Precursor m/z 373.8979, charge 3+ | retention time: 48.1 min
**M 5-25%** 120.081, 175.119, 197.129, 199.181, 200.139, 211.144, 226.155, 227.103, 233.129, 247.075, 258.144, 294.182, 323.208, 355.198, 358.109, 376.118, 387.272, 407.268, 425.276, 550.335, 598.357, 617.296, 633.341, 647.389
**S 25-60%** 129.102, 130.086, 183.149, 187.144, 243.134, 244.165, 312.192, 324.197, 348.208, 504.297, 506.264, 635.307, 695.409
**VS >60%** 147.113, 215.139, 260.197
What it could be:
  PLTLPPKPEK - 0.99
Chemical formula: C53H90N12O14
Theoretical neutral mass: 1118.6699 Da
Precursor mass error: +1.7 ppm
Intensity explained: 39%
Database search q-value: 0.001
Precursor neutral mass: 1118.672 Da
Explained peaks: y1 147.113, y5 598.357, y6 695.409, y6 2+ 348.208, b2 211.144, b3 312.192, b4 425.276, y1-H2O 129.102, y1-NH3 130.086, y2-H2O 258.144, y3-H2O 355.198, b3-H2O 294.182, b4-H2O 407.268, a2 183.149, PPK internal 323.208

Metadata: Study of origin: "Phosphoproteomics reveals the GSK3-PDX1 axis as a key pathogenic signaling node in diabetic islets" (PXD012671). Species listed for the study: Homo sapiens and Mus musculus. Sample details: material: pancreatic islets. Proteins were cut into peptides with trypsin. Fragment spectra were generated by HCD and measured on Q Exactive.